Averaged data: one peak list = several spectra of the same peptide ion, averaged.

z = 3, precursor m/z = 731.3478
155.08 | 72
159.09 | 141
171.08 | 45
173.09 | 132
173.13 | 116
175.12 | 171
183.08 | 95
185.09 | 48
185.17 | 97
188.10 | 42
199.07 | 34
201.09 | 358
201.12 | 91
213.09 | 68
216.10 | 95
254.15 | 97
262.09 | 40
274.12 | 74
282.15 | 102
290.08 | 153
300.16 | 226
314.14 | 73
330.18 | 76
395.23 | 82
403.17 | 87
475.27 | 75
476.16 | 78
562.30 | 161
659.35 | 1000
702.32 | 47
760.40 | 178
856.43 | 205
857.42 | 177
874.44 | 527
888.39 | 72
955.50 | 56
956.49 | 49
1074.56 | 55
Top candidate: EAVLC(cam)EWTETVNTPSAQTR
Match confidence: 0.99
Mods: carbamidomethylation on C5
Molecular formula: C92H146N26O34S
Explained intensity: 91%
Protein match: Nitrite reductase (NADH) large subunit (nirB, P08201)
Protein positions: 788-806
Residues whose order the peaks leave open: E1-A2, L4-E6, T8-E9, T10-V11, A16-T18
Peaks accounted for: 175.12 (y1) | 475.27 (y4) | 562.30 (y5) | 659.35 (y6) | 330.18 (y6++) | 760.40 (y7) | 874.44 (y8) | 1074.56 (y10) | 201.09 (b2) | 300.16 (b3) | 702.32 (b6) | 888.39 (b7) | 856.43 (y8-H2O) | 857.42 (y8-NH3) | 955.50 (y9-H2O) | 956.49 (y9-NH3) | 183.08 (b2-H2O) | 282.15 (b3-H2O) | 395.23 (b4-H2O) | 173.09 (a2) | 173.13 (internal-TV-CO) | 185.09 (internal-PS) | 188.10 (internal-NT-CO) | 201.12 (internal-TV) | 216.10 (internal-NT) | 262.09 (internal-C(cam)E-CO) | 274.12 (internal-LC(cam)) | 290.08 (internal-C(cam)E) | 403.17 (internal-LC(cam)E) | 476.16 (internal-C(cam)EW) | 159.09 (W immonium)

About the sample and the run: This one is from Escherichia coli. How were the ions fragmented? By HCD.